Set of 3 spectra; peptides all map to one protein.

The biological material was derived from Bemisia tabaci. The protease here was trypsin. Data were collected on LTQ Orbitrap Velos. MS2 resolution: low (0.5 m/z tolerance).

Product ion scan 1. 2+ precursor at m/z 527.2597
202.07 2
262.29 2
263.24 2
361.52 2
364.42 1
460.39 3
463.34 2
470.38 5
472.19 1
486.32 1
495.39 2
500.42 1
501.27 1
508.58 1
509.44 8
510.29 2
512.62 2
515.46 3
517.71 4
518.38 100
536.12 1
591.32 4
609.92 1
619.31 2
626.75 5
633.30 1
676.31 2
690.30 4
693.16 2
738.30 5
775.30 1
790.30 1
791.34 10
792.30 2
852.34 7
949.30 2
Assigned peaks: 518.38 [prec-H2O++]; 852.34 [y7]; 470.38 [y8++]; 738.30 [y6]; 591.32 [y5]; 460.39 [y4]
Top candidate: NSNFMVVDK [0.90]

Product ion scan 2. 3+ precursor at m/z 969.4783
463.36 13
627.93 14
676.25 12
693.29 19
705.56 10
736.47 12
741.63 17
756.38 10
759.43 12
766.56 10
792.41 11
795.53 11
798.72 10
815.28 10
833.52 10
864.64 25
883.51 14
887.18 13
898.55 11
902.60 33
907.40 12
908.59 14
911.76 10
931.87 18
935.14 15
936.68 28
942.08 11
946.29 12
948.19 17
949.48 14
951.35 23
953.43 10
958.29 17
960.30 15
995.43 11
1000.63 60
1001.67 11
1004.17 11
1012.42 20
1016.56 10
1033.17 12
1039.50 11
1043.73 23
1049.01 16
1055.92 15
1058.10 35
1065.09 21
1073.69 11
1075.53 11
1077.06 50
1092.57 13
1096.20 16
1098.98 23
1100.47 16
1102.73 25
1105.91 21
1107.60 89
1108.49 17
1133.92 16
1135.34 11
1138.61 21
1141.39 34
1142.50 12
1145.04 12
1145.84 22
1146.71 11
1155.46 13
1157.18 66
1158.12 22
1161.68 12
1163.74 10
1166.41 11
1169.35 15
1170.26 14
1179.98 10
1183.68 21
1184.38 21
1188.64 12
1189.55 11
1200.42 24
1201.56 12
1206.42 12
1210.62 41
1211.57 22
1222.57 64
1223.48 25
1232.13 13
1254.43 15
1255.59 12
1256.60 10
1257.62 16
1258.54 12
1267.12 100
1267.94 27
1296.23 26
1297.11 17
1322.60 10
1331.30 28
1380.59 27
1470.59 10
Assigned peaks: 1107.60 [y19++]; 1157.18 [y20++]; 1222.57 [y21++]; 1000.63 [y17++]; 1058.10 [y18++]; 1141.39 [y9]; 902.60 [y23+++]; 936.68 [y16++]; 1331.30 [b23++]; 1380.59 [b24++]; 1296.23 [y22++]; 1012.42 [y8 or b18++]; 693.29 [b6]; 948.19 [b17++]; 1257.62 [b22++]; 883.51 [y7 or b16++]; 1142.50 [y9 isotope]; 907.40 [b8]; 792.41 [b7]
Top candidate: NSNFMVVDKNTSVSEIEETFKNFVK [0.99]

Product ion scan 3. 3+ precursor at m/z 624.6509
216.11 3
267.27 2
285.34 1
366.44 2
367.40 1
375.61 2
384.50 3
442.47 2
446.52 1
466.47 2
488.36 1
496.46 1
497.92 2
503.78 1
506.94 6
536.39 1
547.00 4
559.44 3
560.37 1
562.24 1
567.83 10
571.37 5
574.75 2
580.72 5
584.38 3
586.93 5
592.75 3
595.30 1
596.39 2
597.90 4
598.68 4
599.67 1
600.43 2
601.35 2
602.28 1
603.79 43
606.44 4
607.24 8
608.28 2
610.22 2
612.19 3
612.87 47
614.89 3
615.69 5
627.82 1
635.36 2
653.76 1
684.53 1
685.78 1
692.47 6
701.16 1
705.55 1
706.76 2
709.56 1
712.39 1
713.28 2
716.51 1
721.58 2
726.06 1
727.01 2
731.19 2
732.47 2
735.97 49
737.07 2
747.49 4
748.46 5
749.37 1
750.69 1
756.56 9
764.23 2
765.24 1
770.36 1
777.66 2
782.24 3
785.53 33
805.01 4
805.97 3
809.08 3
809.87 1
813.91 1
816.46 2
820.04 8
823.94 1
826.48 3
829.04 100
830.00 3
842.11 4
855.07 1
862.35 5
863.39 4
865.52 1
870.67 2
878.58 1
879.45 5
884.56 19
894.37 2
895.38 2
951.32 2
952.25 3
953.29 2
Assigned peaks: 829.04 [y14++]; 735.97 [y12++]; 785.53 [y13++]; 820.04 [y14-H2O++]; 506.94 [y8++]; 692.47 [y11++]; 571.37 [y9++]; 879.45 [y15++]; 216.11 [b2]
Top candidate: NTSVSEIEETFKNFVK [0.99]

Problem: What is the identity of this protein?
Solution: V-type proton ATPase subunit F (BEMITA_LOCUS14194, A0A9P0AJS5).

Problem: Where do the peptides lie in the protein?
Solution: NSNFMVVDK (37-45), NSNFMVVDKNTSVSEIEETFKNFVK (37-61), NTSVSEIEETFKNFVK (46-61).

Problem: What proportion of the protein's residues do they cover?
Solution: Residue count: 25 covered of 123 total (20%).